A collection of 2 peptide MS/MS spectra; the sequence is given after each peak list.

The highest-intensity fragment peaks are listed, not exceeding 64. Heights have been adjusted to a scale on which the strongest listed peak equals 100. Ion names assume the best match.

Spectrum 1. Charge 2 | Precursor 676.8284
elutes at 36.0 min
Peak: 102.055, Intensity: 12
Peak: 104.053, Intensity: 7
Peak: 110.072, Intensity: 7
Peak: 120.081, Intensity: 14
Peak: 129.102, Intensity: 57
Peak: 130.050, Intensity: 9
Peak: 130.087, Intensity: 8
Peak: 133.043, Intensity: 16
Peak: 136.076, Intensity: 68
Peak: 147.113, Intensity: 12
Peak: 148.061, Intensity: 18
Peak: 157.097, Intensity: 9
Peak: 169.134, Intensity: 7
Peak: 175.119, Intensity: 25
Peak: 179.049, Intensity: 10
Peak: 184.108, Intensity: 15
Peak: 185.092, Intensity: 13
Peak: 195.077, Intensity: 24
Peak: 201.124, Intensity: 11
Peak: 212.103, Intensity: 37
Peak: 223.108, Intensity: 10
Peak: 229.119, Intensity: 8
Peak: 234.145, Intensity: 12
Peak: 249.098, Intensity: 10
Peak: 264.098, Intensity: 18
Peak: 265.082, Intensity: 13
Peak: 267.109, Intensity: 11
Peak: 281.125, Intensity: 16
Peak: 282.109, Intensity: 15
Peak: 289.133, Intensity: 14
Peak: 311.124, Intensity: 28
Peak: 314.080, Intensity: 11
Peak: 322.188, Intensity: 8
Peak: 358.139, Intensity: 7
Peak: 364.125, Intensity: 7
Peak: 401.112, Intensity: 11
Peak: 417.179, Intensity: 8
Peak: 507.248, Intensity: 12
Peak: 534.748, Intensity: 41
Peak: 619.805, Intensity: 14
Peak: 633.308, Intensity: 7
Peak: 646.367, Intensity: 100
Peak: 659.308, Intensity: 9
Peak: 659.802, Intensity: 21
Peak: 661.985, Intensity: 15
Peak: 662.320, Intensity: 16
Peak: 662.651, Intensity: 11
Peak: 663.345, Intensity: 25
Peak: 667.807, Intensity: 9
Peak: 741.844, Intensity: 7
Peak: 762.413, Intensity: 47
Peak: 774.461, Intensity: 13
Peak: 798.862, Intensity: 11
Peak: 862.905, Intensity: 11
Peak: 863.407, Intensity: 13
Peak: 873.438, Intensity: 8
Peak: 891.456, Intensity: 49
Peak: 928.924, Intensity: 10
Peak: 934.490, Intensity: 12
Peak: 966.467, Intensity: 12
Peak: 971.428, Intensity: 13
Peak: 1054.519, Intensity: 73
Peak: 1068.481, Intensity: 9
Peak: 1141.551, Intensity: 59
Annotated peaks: 147.113 y1, 234.145 y2, 267.109 b2, 129.102 y1-H2O, 130.087 y1-NH3, 249.098 b2-H2O, 364.125 b3-H2O, 102.055 a1, 110.072 immonium H, 120.081 immonium F, 136.076 immonium Y
Putative peptide: EHDFTVNLYSK (strong)
Calculated monoisotopic mass: 1351.6408 Da
Intensity explained: 18%
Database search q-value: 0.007

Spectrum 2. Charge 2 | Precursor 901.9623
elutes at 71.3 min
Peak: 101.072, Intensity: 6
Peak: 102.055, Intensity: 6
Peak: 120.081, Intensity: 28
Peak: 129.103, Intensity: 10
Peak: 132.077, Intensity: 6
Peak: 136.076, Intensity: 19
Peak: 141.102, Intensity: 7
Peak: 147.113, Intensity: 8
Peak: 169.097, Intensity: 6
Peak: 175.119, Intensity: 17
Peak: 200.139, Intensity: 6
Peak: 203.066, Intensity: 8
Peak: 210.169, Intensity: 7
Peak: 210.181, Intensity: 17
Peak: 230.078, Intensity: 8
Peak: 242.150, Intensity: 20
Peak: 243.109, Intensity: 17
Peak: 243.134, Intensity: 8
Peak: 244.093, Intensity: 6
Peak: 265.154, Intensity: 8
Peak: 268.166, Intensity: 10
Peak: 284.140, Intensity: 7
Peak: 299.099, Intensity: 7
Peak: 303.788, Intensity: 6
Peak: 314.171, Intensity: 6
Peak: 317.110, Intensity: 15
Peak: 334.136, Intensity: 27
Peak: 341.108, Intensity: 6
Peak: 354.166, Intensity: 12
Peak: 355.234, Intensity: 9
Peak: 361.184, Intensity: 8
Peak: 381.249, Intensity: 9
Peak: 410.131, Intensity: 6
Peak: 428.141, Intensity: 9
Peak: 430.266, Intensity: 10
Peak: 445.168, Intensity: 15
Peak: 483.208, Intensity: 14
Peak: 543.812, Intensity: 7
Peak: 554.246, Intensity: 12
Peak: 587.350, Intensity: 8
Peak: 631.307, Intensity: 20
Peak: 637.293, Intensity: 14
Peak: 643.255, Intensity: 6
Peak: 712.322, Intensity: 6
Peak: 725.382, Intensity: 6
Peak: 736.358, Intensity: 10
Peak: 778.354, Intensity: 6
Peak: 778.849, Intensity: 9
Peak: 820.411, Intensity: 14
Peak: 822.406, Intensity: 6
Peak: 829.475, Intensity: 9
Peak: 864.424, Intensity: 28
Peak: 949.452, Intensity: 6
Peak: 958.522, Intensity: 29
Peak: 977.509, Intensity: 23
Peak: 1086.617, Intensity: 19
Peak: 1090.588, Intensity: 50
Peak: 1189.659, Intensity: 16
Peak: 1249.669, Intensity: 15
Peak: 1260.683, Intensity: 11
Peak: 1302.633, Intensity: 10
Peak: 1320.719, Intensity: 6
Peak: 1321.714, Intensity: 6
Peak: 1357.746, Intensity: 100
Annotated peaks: 175.119 y1, 587.350 y5, 829.475 y7, 958.522 y8, 1086.617 y9, 543.812 y9++, 1249.669 y10, 1320.719 y11, 725.382 y12++, 354.166 b3, 483.208 b4, 554.246 b5, 314.171 int(LEA), 101.072 immonium Q, 102.055 immonium E, 136.076 immonium Y, 1321.714 y11 isotope
Putative peptide: (-17.03)-QELEAYKEEIIEAVR (very strong)
Calculated monoisotopic mass: 1801.9098 Da
Intensity explained: 23%
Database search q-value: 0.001
Protein match: Protein enabled homolog isoform X1 (LOC116299325, A0A6P8I757)

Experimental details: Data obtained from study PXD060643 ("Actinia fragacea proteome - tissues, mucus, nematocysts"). Source species: Actinia fragacea. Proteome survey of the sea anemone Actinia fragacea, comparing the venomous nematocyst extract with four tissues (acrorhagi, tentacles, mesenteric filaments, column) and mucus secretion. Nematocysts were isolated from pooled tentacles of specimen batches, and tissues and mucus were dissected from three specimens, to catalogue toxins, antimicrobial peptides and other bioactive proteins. Conditions of this sample: extract: SDT buffer protein extract, trypsin digest. Protease for the digest: trypsin. Acquired on Q Exactive HF with HCD.